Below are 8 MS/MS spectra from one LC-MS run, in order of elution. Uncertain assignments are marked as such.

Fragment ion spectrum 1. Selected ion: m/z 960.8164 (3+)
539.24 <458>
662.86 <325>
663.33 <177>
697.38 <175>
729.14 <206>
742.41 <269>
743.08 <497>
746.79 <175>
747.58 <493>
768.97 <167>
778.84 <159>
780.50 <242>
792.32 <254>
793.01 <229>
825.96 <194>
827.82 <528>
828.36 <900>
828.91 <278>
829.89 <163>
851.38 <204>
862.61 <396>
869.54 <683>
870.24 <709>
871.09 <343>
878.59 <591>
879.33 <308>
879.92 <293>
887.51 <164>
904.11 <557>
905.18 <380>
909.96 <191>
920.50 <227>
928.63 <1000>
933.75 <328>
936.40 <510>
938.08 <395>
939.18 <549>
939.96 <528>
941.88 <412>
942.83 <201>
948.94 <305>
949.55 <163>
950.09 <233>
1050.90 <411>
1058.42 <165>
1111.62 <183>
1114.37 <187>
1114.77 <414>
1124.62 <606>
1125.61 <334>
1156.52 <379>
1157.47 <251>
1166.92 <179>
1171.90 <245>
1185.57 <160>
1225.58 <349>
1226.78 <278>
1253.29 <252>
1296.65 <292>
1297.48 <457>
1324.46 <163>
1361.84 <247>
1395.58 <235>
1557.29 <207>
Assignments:
| m/z | ion |
|---|---|
| 539.24 | y2 |
| 662.86 | b9²⁺ |
| 743.08 | b10²⁺ |
| 778.84 | y12²⁺ |
| 780.50 | y5 |
| 792.32 | b11²⁺ |
| 828.36 | b12²⁺ |
| 862.61 | y14²⁺ |
| 878.59 | b13²⁺ |
| 949.55 | b14-H2O²⁺ |
| 1050.90 | b16²⁺ |
| 1114.77 | b18²⁺ |
| 1124.62 | y8 or y18²⁺ |
| 1156.52 | b7 |
| 1157.47 | b7 iso1 |
| 1225.58 | y9 |
| 1226.78 | y9 iso1 |
| 1296.65 | y10 |
| 1324.46 | b9 |
| 1395.58 | y11 |
Peptide matches:
  [TMT6plex]-LC[Carbamidomethyl]EHC[Carbamidomethyl]LNPAC[Carbamidomethyl]VATC[Carbamidomethyl]PSGAIYK[TMT6plex] isolated at M+1 (more likely than not)
  [TMT6plex]-LC[Carbamidomethyl]EHC[Carbamidomethyl]LN[Deamidated]PAC[Carbamidomethyl]VATC[Carbamidomethyl]PSGAIYK[TMT6plex] (less likely)

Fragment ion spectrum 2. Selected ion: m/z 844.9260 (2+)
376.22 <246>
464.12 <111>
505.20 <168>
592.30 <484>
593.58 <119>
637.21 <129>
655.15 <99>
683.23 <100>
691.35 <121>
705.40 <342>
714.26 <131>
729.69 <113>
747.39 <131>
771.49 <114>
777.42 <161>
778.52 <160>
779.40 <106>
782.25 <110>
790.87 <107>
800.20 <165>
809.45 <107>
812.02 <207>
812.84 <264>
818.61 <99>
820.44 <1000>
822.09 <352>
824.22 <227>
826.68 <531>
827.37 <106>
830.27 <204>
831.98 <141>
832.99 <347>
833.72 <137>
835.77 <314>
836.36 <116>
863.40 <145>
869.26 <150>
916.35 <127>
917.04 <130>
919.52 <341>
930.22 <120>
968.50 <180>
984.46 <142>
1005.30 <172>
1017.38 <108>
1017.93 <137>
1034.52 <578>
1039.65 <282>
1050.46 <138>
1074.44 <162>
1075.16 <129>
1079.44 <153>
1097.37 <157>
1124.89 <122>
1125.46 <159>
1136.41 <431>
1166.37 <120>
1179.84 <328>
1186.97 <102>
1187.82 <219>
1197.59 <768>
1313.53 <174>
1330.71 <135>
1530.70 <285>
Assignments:
| m/z | ion |
|---|---|
| 376.22 | y1 |
| 464.12 | a4 |
| 505.20 | y2 |
| 592.30 | y3 |
| 637.21 | b5-H2O |
| 655.15 | b5 |
| 705.40 | y4 |
| 771.49 | y11²⁺ |
| 820.44 | y5 |
| 835.77 | prec-H2O²⁺ |
| 869.26 | b7 |
| 919.52 | y6 |
| 984.46 | b8 |
| 1034.52 | y7 |
| 1079.44 | b9-H2O |
| 1097.37 | b9 |
| 1197.59 | y8 |
| 1313.53 | b11 |
Peptide matches:
  FTGWYDVDLSEK[TMT6plex] (almost certain)
Share of listed intensity explained: 40%

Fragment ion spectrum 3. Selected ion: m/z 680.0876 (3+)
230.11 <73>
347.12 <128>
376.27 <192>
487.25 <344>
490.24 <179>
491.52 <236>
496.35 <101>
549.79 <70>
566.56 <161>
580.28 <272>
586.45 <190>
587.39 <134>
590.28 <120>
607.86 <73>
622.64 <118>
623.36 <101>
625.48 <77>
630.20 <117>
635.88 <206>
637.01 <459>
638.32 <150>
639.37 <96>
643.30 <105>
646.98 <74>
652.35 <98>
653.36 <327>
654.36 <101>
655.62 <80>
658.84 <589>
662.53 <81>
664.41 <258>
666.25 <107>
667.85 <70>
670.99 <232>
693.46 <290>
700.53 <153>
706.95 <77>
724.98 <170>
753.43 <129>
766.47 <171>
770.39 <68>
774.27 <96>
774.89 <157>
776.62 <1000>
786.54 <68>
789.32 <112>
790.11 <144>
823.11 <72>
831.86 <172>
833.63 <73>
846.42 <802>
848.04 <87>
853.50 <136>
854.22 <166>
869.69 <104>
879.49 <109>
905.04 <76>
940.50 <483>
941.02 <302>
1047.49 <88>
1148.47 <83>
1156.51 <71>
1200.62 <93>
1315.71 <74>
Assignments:
| m/z | ion |
|---|---|
| 376.27 | y1 |
| 487.25 | b3 |
| 490.24 | y3 |
| 496.35 | b5²⁺ |
| 580.28 | b7²⁺ or y12³⁺ |
| 637.01 | b8²⁺ |
| 653.36 | y4 |
| 654.36 | y4 iso1 |
| 693.46 | b9²⁺ |
| 766.47 | y5 |
| 774.89 | b10²⁺ |
| 776.62 | y10²⁺ |
| 823.11 | b12-H2O²⁺ |
| 831.86 | b12²⁺ |
| 869.69 | y12²⁺ |
| 879.49 | y6 |
| 1047.49 | y8 |
Peptide matches:
  [TMT6plex]-AAN[Deamidated]K[TMT6plex]FPAIIYGGK[TMT6plex] (almost certain)
Share of listed intensity explained: 36%

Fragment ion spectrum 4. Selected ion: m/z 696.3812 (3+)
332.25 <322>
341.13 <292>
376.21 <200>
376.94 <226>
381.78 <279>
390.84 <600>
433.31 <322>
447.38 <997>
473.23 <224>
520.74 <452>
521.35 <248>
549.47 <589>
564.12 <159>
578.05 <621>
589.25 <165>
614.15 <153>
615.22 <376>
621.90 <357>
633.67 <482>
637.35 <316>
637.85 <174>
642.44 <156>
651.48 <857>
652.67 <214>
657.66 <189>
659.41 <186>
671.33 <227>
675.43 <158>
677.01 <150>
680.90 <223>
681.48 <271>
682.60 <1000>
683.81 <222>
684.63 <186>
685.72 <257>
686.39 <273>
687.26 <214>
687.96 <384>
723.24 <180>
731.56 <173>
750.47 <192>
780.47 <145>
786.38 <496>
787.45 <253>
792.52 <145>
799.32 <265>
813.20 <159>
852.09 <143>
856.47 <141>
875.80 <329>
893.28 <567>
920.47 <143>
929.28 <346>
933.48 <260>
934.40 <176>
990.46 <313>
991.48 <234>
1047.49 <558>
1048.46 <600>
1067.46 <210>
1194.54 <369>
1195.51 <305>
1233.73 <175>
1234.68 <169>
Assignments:
| m/z | ion |
|---|---|
| 341.13 | b5²⁺ or b2-NH3 |
| 390.84 | b6²⁺ |
| 447.38 | b7²⁺ |
| 473.23 | y5 |
| 520.74 | b8²⁺ |
| 549.47 | b9²⁺ |
| 578.05 | b10²⁺ |
| 642.44 | b11-H2O²⁺ |
| 651.48 | b11²⁺ |
| 780.47 | b6 |
| 786.38 | y8 |
| 787.45 | y8 iso1 |
| 893.28 | b16²⁺ |
| 933.48 | y9 |
| 934.40 | y9 iso1 |
| 990.46 | y10 |
| 991.48 | y10 iso1 |
| 1047.49 | y11 |
| 1194.54 | y12 |
| 1195.51 | y12 iso1 |
Peptide matches:
  [TMT6plex]-GAVHSVIFGGFSPEAVAGR (highly likely)
Share of listed intensity explained: 43% | Termini: one end was not made by the enzyme

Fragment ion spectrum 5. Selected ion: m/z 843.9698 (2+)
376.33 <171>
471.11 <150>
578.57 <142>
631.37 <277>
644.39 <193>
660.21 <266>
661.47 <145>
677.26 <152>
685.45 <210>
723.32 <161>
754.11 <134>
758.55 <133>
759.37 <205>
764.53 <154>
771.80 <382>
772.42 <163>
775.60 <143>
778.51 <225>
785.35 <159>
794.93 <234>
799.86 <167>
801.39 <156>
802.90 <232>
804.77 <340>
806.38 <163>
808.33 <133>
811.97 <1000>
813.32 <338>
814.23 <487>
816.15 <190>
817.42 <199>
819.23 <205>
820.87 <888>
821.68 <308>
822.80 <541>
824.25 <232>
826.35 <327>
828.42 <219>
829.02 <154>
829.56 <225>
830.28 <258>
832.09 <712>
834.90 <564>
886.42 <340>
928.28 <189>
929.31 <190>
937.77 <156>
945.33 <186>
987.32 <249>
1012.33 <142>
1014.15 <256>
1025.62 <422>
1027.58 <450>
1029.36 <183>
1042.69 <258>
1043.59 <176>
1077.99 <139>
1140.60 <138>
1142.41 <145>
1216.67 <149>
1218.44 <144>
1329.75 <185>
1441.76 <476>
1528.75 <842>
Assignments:
| m/z | ion |
|---|---|
| 644.39 | y6 |
| 660.21 | b4 |
| 758.55 | y7 |
| 759.37 | b5 |
| 830.28 | b6 |
| 834.90 | prec-H2O²⁺ |
| 928.28 | y9 |
| 929.31 | b7 |
| 1027.58 | y10 |
| 1142.41 | y11 |
| 1441.76 | b12 |
Peptide matches:
  [TMT6plex]-ESVDVAVNLGIDAR (almost certain)
Share of listed intensity explained: 18% | Termini: one end was not made by the enzyme

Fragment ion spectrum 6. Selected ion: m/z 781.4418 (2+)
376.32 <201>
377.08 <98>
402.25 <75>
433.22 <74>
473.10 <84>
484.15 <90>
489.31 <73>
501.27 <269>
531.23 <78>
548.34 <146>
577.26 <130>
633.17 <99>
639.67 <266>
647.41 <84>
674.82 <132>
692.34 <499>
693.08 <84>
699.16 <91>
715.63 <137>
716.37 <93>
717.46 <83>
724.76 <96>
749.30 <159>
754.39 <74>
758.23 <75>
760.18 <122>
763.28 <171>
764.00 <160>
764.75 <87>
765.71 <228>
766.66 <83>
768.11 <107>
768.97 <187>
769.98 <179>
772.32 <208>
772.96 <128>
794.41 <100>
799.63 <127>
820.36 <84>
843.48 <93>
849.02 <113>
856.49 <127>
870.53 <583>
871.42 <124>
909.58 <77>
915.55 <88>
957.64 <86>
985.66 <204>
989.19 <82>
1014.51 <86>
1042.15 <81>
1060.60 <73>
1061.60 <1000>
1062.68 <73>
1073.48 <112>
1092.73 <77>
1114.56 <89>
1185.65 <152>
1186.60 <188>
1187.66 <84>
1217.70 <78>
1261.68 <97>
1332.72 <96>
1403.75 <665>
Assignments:
| m/z | ion |
|---|---|
| 376.32 | y1 |
| 489.31 | y2 |
| 577.26 | b3 |
| 692.34 | b4 |
| 763.28 | b5 |
| 772.32 | prec-H2O²⁺ |
| 799.63 | y4 |
| 870.53 | y5 |
| 871.42 | y5 iso1 |
| 909.58 | b6-NH3 |
| 985.66 | y6 |
| 1073.48 | b7 |
| 1114.56 | y7 |
| 1185.65 | y8 |
| 1186.60 | b8 |
| 1187.66 | b8 iso1 |
Peptide matches:
  [TMT6plex]-FAEN[Deamidated]AYFIK[TMT6plex] (almost certain)
Share of listed intensity explained: 31%

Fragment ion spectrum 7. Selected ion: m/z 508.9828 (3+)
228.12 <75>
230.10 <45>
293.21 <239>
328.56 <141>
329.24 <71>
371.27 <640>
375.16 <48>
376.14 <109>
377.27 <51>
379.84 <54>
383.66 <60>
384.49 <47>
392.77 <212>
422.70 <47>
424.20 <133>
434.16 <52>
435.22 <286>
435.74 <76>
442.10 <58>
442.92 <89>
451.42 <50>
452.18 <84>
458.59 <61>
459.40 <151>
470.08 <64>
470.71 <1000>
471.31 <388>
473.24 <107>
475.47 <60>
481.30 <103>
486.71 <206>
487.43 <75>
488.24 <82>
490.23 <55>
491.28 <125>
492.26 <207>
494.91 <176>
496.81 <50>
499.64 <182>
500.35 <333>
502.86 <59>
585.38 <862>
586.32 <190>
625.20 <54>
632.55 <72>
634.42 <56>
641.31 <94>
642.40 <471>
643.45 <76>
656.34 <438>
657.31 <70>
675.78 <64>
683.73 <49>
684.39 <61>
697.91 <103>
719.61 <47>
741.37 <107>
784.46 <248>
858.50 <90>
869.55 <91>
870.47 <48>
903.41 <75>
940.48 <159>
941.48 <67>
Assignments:
| m/z | ion |
|---|---|
| 293.21 | y5²⁺ |
| 328.56 | y6²⁺ |
| 371.27 | b5²⁺ |
| 375.16 | y3 |
| 392.77 | y7²⁺ |
| 435.22 | b6²⁺ |
| 470.71 | b7²⁺ |
| 488.24 | y4 |
| 585.38 | y5 |
| 586.32 | y5 iso1 |
| 632.55 | b10²⁺ |
| 642.40 | b4 |
| 643.45 | b4 iso1 |
| 656.34 | y6 |
| 657.31 | y6 iso1 |
| 741.37 | b5 |
| 784.46 | y7 |
| 869.55 | b6 |
| 870.47 | b6 iso1 |
| 940.48 | b7 |
| 941.48 | b7 iso1 |
Peptide matches:
  [TMT6plex]-GLIEVQAPILSR (almost certain)
Share of listed intensity explained: 57% | Termini: one end was not made by the enzyme

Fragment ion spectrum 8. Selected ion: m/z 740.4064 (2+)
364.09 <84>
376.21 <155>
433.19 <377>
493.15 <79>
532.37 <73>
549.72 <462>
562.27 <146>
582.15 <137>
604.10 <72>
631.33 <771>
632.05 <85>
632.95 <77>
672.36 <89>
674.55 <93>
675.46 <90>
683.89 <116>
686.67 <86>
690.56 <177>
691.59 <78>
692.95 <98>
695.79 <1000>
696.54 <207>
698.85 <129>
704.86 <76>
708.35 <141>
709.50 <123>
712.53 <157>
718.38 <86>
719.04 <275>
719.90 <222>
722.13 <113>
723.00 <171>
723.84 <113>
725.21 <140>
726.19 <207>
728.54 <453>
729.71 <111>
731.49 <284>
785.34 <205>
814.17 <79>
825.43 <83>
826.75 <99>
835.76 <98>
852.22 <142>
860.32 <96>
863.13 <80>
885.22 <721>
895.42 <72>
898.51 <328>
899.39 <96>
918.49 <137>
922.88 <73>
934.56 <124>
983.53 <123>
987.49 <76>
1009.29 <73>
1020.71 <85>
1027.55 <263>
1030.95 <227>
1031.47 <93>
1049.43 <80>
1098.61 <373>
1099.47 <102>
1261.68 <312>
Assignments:
| m/z | ion |
|---|---|
| 364.09 | y3-H2O |
| 582.15 | y5 |
| 672.36 | b5 |
| 731.49 | prec-H2O²⁺ |
| 785.34 | b6 |
| 898.51 | b7 |
| 899.39 | b7 iso1 |
| 1027.55 | b8 |
| 1098.61 | b9 |
| 1099.47 | b9 iso1 |
| 1261.68 | b10 |
Peptide matches:
  [TMT6plex]-QSLGGLIEAYEA (almost certain)
Share of listed intensity explained: 20% | Termini: one end was not made by the enzyme

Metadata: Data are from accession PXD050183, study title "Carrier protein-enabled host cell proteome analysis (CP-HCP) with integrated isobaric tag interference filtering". The sample was sourced from Escherichia coli. The study tests how a high-abundance recombinant protein (BSA) interferes with quantification of E. coli host cell proteins in TMT-multiplexed carrier-proteome experiments. It compares MS2 and MS3 (SPS with real-time search) acquisition methods and introduces an interference detection channel to flag co-isolation and co-fragmentation. Experimental condition: strain: DH5-alpha; material: cell lysate digest; medium: LB broth. The protein sample was treated with trypsin for digestion. Fragmentation by CID; spectra measured on Orbitrap Fusion. Fragments were measured at unit resolution, so match them within 0.5 m/z.